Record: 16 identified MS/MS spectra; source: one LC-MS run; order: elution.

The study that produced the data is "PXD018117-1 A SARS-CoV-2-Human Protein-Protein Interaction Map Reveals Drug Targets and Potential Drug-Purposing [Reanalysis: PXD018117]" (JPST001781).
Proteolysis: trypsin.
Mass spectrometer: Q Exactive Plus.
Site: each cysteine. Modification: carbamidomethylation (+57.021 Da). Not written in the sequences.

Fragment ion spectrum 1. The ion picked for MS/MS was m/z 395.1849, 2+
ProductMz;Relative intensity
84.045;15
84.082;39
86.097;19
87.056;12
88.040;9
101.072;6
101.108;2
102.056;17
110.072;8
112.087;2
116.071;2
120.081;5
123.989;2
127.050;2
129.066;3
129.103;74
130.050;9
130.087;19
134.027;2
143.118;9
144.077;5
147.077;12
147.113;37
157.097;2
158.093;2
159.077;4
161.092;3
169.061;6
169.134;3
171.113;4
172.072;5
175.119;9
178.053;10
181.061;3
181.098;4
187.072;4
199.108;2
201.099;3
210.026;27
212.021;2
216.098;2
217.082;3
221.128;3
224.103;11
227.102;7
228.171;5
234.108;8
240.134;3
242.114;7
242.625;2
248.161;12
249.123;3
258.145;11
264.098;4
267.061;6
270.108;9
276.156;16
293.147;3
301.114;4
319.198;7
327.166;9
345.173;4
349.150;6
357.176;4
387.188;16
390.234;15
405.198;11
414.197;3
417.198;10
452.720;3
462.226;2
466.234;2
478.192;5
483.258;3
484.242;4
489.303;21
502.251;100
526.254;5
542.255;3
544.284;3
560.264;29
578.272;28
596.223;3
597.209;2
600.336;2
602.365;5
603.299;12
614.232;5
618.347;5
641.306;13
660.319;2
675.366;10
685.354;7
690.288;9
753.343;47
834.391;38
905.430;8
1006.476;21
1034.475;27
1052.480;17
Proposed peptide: EGTPEEK, 0.99
Modified residues: none; Cleavages seen: 6 of 6; Precursor neutral mass: 788.355 Da
Peak annotations: 502.25: y4, 129.10: y1-H2O, 84.08: K-NH3 immonium, 147.11: y1, 130.09: y1-NH3, 102.06: a1, 387.19: y3-H2O, 276.16: y2, 84.05: E-H2O immonium, 603.30: y5, 258.15: y2-H2O, 405.20: y3, 270.11: b3-H2O, 169.06: b2-H2O, 187.07: b2, 484.24: y4-H2O, 159.08: a2, 293.15: y5-H2O^2, 242.63: y4-H2O^2, 660.32: y6, 101.11: K immonium

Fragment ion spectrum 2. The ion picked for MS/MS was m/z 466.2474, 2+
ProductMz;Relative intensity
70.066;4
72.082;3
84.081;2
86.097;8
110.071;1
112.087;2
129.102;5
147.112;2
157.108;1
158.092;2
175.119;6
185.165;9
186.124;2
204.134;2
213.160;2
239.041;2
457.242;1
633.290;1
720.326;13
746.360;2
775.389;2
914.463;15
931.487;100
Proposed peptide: RLMNANGR, 0.90
Modified residues: none; Cleavages seen: 2 of 7; Precursor neutral mass: 930.480 Da
Peak annotations: 931.49: p, 86.10: L/I immonium, 175.12: y1, 112.09: R-NH3 immonium, 775.39: y7, 158.09: y1-NH3, 457.24: p-H2O^2, 157.11: y1-H2O

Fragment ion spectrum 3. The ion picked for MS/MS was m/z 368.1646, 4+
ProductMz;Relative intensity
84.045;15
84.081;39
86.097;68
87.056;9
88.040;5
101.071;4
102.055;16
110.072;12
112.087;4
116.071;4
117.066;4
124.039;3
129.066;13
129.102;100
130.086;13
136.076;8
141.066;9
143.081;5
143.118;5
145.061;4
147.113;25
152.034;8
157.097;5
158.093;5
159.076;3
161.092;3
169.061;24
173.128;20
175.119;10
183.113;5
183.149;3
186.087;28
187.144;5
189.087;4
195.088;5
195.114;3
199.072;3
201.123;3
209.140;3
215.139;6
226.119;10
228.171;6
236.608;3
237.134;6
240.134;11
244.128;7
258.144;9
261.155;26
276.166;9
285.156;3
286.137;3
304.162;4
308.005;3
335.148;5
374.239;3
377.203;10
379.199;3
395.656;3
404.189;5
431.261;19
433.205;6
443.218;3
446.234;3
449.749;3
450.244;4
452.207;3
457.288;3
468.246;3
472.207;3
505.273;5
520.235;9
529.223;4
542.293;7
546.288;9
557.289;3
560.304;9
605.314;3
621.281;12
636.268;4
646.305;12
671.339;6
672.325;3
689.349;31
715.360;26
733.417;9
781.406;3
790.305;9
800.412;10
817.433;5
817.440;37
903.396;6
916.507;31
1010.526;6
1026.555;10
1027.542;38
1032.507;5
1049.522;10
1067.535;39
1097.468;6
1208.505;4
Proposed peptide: VSGEGHITCGHCR, 0.90
Modified residues: only the fixed ones; Cleavages seen: 8 of 12; Precursor neutral mass: 1468.629 Da
Peak annotations: 86.10: L/I immonium, 102.06: E immonium, 84.05: E-H2O immonium, 110.07: H immonium, 226.12: b3-H2O, 175.12: y1, 790.31: y6, 244.13: b3, 903.40: y7, 1097.47: y9, 335.15: y2, 158.09: y1-NH3, 529.22: y4, 1208.51: y10-H2O, 112.09: R-NH3 immonium, 395.66: y6^2, 236.61: y3^2, 452.21: y7^2, 472.21: y3

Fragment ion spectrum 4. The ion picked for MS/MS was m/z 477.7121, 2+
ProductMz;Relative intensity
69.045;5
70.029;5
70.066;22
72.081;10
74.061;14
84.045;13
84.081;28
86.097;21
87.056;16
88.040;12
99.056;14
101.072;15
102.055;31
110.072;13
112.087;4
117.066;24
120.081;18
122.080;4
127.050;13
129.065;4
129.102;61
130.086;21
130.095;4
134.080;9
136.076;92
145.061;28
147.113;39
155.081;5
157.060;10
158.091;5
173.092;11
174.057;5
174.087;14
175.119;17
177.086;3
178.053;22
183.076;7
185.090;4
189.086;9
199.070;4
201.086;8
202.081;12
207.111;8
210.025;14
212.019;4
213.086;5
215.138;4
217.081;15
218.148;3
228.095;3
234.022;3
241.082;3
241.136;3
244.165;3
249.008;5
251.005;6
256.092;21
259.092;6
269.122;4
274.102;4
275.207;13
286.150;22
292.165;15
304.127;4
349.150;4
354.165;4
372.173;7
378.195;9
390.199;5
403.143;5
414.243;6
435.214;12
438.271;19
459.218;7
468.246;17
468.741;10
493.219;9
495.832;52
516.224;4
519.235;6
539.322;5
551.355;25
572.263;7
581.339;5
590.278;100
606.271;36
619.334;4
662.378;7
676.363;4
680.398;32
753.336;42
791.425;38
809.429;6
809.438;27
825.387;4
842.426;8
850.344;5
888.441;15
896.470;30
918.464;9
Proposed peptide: NSFSENEK, 0.90
Modified residues: none; Cleavages seen: 5 of 7; Precursor neutral mass: 953.410 Da
Peak annotations: 129.10: y1-H2O, 753.34: y6, 147.11: y1, 606.27: y5, 102.06: E immonium, 84.08: K-NH3 immonium, 130.09: y1-NH3, 120.08: F immonium, 87.06: a1, 174.09: a2, 84.05: E-H2O immonium, 202.08: b2, 519.24: y4, 390.20: y3, 349.15: b3

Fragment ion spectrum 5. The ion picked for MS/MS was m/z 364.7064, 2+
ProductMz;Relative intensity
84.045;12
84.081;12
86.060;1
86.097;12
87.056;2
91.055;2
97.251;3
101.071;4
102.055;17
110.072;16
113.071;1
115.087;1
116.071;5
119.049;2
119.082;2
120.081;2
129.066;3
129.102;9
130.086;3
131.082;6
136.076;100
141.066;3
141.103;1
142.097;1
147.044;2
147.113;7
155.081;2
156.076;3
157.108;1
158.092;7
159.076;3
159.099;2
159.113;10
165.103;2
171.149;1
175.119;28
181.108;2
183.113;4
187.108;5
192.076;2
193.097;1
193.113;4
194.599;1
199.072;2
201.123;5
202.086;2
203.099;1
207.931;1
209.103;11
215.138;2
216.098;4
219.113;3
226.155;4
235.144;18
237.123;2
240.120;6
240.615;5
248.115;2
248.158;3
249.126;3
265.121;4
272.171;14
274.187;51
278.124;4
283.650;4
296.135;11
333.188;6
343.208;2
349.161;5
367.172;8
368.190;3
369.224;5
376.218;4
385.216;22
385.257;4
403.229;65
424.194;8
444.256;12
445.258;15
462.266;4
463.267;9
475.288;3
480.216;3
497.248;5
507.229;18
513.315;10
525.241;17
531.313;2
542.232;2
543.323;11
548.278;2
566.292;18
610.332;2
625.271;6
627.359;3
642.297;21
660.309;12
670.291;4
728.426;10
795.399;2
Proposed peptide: TGGLGAPR, 0.90
Modified residues: none; Cleavages seen: 6 of 7; Precursor neutral mass: 727.398 Da
Peak annotations: 175.12: y1, 272.17: y2, 86.10: L/I immonium, 513.32: y5, 158.09: y1-NH3, 131.08: a2, 216.10: b3, 159.08: b2, 141.07: b2-H2O, 627.36: y7, 368.19: b5-H2O, 343.21: y3, 610.33: y7-NH3, 157.11: y1-H2O

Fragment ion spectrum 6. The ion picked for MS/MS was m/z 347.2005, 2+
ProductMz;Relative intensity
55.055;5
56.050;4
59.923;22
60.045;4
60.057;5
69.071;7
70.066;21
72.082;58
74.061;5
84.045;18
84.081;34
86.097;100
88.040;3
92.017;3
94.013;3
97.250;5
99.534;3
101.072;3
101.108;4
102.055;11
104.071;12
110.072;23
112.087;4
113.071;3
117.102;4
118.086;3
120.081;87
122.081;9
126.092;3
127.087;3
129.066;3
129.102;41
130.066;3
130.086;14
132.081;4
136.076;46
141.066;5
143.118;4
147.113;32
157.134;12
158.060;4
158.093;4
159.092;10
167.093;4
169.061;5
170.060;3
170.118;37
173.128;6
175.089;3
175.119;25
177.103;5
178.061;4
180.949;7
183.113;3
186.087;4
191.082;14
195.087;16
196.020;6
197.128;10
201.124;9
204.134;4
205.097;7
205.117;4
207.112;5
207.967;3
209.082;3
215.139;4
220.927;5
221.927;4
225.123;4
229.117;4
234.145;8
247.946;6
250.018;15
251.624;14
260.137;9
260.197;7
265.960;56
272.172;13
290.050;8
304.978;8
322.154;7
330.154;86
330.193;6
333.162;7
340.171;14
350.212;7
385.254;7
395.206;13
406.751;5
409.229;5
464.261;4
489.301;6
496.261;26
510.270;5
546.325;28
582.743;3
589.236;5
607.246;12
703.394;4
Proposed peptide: FGAGTLK, 0.95
Modified residues: none; Cleavages seen: 4 of 6; Precursor neutral mass: 692.386 Da
Peak annotations: 86.10: L/I immonium, 120.08: F immonium, 129.10: y1-H2O, 84.08: K-NH3 immonium, 147.11: y1, 546.33: y6, 130.09: y1-NH3, 201.12: y4-NH3^2, 205.10: b2, 260.20: y2, 489.30: y5, 177.10: a2, 74.06: T immonium, 186.09: int(GAG), 101.11: K immonium

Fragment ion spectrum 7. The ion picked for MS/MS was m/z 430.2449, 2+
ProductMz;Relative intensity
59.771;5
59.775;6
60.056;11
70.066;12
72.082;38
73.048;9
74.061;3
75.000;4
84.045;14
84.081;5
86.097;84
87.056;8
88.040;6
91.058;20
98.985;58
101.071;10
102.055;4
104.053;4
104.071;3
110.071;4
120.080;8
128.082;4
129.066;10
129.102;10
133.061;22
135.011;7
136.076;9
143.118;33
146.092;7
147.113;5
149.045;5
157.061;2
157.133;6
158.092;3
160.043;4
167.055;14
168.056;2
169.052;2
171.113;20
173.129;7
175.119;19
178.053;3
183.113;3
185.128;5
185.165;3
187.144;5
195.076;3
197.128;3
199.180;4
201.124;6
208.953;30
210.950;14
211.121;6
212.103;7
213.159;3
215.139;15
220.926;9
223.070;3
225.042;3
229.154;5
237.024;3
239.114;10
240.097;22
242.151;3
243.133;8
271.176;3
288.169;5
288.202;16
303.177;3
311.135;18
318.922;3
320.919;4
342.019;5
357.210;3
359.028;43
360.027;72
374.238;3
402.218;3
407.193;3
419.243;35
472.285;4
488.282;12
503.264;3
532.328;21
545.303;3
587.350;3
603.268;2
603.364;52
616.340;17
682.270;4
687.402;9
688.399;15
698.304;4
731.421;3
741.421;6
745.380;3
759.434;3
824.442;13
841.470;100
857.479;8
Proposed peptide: QQALMLR, 0.99
Modified residues: none; Cleavages seen: 6 of 6; Precursor neutral mass: 858.475 Da
Peak annotations: 86.10: L/I immonium, 603.36: y5, 419.24: y3, 240.10: b2-NH3, 532.33: y4, 175.12: y1, 311.14: b3-NH3, 288.20: y2, 84.05: Q-NH3 immonium, 239.11: b2-H2O, 101.07: a1, 104.05: M immonium, 158.09: y1-NH3, 271.18: y2-NH3, 731.42: y6, 402.22: y3-NH3

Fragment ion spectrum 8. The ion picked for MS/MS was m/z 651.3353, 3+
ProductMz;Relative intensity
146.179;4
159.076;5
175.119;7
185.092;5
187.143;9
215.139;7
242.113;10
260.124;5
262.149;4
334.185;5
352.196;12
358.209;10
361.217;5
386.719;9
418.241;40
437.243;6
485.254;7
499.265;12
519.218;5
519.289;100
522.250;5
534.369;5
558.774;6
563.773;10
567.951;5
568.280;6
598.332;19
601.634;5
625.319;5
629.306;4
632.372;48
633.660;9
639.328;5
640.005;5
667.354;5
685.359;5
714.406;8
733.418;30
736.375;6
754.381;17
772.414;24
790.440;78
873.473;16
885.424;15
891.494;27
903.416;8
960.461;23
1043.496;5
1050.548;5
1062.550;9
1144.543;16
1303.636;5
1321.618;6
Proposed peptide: ITHFVSSMGTTGTITGVSR, 0.99
Modified residues: none; Cleavages seen: 15 of 18; Precursor neutral mass: 1950.984 Da
Peak annotations: 519.29: y5, 790.44: y8, 632.37: y6, 418.24: y4, 733.42: y7, 891.49: y9, 960.46: b9, 598.33: b5, 754.38: b7-H2O, 1144.54: b11-H2O, 873.47: y9-H2O, 885.42: b8-H2O, 352.20: b3, 499.27: b4, 242.11: int(GTT-H2O), 358.21: y7-H2O^2, 386.72: y8-H2O^2, 187.14: a2, 175.12: y1, 215.14: b2, 437.24: y9-H2O^2, 361.22: y3, 667.35: b6-H2O, 1043.50: b10-H2O, 334.19: b3-H2O, 159.08: int(GT), 522.25: b10-H2O^2, 260.12: int(GTT), 685.36: b6, 625.32: y13-H2O^2, 262.15: y2

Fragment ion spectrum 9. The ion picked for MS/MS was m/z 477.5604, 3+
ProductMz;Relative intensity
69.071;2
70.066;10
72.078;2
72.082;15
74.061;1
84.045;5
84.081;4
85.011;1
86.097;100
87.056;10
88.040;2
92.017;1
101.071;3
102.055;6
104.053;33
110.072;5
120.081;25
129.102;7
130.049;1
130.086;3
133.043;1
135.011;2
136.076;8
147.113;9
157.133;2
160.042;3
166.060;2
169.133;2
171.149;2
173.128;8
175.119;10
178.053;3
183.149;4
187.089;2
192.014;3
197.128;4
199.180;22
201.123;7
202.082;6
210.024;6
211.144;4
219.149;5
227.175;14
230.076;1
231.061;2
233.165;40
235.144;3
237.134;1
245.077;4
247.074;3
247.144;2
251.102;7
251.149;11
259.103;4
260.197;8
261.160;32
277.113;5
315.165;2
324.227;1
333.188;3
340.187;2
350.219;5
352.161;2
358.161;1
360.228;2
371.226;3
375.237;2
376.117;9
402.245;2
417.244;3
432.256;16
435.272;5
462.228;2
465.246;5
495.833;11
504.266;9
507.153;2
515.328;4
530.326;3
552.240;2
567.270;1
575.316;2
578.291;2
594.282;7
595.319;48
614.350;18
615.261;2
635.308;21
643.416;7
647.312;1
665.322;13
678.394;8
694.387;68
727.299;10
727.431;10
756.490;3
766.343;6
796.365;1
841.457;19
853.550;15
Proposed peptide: LHVDEAMMDEIK, 0.99
Modified residues: none; Cleavages seen: 9 of 11; Precursor neutral mass: 1429.659 Da
Peak annotations: 86.10: L/I immonium, 104.05: M immonium, 635.31: y5, 72.08: V immonium, 665.32: b6, 251.15: b2, 147.11: y1, 376.12: int(MDE), 504.27: y4, 260.20: y2, 129.10: y1-H2O, 594.28: b5, 766.34: y6, 102.06: E immonium, 350.22: b3, 84.05: E-H2O immonium, 465.25: b4, 110.07: H immonium, 84.08: K-NH3 immonium, 371.23: y3-H2O, 130.09: y1-NH3, 88.04: D immonium, 352.16: int(HVD), 507.15: int(MMDE), 358.16: int(DEI), 74.06: y1^2, 647.31: b6-H2O, 796.37: b7

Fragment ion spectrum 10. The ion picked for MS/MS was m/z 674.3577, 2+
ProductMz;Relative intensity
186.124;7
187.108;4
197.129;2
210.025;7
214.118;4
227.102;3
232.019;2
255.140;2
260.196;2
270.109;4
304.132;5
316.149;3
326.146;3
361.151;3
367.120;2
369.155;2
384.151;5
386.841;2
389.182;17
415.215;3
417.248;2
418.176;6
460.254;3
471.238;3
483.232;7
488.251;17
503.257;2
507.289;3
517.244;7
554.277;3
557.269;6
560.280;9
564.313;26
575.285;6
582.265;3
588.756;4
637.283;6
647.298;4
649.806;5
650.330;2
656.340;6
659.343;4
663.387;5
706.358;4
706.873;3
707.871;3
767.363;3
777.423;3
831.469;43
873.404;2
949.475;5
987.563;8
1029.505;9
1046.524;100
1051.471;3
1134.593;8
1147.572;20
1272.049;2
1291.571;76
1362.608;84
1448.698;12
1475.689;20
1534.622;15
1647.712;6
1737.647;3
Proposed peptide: NVM(ox)GVPAVFVNGK, 0.99
Modified residues: oxidation on M3; Cleavages seen: 7 of 12; Precursor neutral mass: 1346.701 Da
Peak annotations: 831.47: y8, 564.31: y5, 987.56: y10, 1134.59: y11, 517.24: b5, 186.12: a2, 418.18: b4, 663.39: y6, 187.11: y2-NH3, 214.12: b2, 361.15: b3, 767.36: b8-NH3, 417.25: y4

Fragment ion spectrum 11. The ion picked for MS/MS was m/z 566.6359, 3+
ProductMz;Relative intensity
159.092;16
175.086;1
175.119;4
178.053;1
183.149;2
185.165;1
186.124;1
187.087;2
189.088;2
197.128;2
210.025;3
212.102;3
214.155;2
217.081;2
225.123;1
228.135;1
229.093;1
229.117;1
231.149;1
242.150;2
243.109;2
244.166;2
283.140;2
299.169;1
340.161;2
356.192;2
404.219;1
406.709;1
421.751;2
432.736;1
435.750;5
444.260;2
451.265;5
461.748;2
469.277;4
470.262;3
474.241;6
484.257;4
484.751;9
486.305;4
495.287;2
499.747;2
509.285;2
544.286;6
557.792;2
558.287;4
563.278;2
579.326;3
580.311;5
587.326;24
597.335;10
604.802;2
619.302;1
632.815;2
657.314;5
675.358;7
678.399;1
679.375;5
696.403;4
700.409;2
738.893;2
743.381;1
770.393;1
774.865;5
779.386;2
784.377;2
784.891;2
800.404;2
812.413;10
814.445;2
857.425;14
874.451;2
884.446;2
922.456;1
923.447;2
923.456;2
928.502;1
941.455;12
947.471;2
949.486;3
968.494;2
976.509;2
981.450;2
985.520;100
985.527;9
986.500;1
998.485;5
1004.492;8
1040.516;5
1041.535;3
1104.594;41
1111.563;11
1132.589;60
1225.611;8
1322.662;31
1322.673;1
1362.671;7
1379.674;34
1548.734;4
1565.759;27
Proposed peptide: KLDNDALNNIINNAR, 0.90
Modified residues: none; Cleavages seen: 7 of 14; Precursor neutral mass: 1696.886 Da
Peak annotations: 587.33: y5, 1111.56: b10, 474.24: y4, 998.49: b9, 657.31: b6, 175.12: y1, 814.45: y7, 700.41: y6, 499.75: b9^2, 884.45: b8, 981.45: b9-NH3, 928.50: y8, 770.39: b7

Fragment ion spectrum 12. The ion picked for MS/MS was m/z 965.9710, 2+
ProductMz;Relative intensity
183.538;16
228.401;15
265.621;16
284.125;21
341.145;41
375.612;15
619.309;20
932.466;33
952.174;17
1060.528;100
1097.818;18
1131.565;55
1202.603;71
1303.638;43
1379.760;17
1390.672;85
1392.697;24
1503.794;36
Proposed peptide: GPADSLSTAAGAAELSAEGAGK, 0.90
Modified residues: none; Cleavages seen: 9 of 21; Precursor neutral mass: 1929.927 Da
Peak annotations: 1060.53: y12, 1390.67: y16, 1202.60: y14, 1131.57: y13, 1303.64: y15, 341.15: b4, 1503.79: y17, 932.47: y10, 284.13: int(PAD), 619.31: y7

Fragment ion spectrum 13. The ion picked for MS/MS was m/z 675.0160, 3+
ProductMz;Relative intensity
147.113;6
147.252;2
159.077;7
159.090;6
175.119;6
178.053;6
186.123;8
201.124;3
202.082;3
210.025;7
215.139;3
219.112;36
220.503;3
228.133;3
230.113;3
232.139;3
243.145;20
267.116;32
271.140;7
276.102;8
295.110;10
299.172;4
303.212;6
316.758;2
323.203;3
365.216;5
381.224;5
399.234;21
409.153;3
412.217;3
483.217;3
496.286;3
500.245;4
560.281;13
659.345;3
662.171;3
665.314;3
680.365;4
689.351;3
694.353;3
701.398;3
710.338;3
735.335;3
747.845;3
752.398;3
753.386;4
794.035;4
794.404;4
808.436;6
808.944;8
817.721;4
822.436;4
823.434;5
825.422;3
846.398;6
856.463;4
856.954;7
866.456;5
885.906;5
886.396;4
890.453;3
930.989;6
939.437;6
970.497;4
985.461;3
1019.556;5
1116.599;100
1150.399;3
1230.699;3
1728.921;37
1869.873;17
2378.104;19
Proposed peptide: YMNSQGLLPPKNSIDAFK, 0.90
Modified residues: none; Cleavages seen: 8 of 17; Precursor neutral mass: 2022.026 Da
Peak annotations: 1116.60: y10, 1728.92: y16, 267.12: a2, 295.11: b2, 147.11: y1, 1019.56: y9, 365.22: y3, 856.46: y16-NH3^2, 299.17: int(QGL), 680.37: y6, 794.40: y7, 409.15: b3

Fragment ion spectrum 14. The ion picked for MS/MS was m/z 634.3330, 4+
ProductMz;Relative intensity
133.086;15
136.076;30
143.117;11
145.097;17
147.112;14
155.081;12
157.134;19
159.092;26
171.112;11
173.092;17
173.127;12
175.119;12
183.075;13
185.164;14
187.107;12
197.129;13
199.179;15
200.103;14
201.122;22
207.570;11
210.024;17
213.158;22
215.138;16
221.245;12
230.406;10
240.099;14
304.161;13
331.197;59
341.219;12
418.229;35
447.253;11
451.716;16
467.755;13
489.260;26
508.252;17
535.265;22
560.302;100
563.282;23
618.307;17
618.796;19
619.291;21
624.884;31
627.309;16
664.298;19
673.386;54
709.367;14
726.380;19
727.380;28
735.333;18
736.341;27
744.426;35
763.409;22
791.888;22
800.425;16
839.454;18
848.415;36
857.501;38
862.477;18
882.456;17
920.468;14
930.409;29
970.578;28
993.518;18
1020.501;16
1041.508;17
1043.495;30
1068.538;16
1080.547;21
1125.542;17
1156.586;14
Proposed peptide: QLVEQQILESIQGSGTYVKEER, 0.90
Modified residues: none; Cleavages seen: 10 of 21; Precursor neutral mass: 2533.303 Da
Peak annotations: 848.42: y15^2, 136.08: Y immonium, 727.38: y13^2, 563.28: y10^2, 791.89: y14^2, 726.38: b6, 618.80: y11-NH3^2, 839.45: b7, 618.31: y11-H2O^2, 1125.54: y10, 1068.54: y9, 627.31: y11^2, 304.16: y2, 175.12: y1, 341.22: b3
Further peaks fit a co-eluting peptide: ATQMFDHVILAIAASPSK (3+), giving 147.11: y1, 173.09: b2, 331.20: y3, 418.23: y4, 560.30: y6, 673.39: y7, 744.43: y8, 930.41: b8, 1043.50: b9, 1156.59: b10

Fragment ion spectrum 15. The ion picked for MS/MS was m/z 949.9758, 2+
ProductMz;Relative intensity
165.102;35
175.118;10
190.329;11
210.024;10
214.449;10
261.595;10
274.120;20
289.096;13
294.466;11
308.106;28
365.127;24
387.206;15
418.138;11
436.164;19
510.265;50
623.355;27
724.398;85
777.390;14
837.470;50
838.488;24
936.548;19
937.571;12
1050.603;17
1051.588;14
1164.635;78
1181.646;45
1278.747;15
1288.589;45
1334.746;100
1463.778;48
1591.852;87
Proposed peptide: FCGAEGLNNVITLSTFR, 0.99
Modified residues: only the fixed ones; Cleavages seen: 11 of 16; Precursor neutral mass: 1897.937 Da
Peak annotations: 1334.75: y12, 1591.85: y15, 724.40: y6, 1164.64: y10, 510.27: y4, 1463.78: y13, 308.11: b2, 623.36: y5, 365.13: b3, 436.16: b4, 936.55: y8, 1050.60: y9, 289.10: int(CGA), 418.14: int(CGAE), 175.12: y1

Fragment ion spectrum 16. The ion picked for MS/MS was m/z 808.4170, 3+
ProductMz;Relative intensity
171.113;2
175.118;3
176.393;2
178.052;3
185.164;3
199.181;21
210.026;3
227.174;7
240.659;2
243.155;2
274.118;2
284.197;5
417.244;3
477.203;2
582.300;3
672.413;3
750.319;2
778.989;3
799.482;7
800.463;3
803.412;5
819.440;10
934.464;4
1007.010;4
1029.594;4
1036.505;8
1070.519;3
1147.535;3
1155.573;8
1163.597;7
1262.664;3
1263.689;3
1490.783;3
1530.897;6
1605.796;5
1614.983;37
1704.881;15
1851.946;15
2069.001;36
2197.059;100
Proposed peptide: ILGAGCFVDDIVKTDGTLMIER, 0.99
Modified residues: only the fixed ones; Cleavages seen: 14 of 21; Precursor neutral mass: 2422.229 Da
Peak annotations: 2197.06: y20, 2069.00: y18, 199.18: a2, 1704.88: y15, 1851.95: y16, 819.44: y7, 1155.57: y21^2, 227.17: b2, 1163.60: y10, 284.20: b3, 803.41: y14^2, 1605.80: y14, 934.46: y8, 175.12: y1, 1070.52: y19^2, 1262.66: y11, 1490.78: y13, 417.24: y3, 582.30: y10^2, 171.11: int(LG)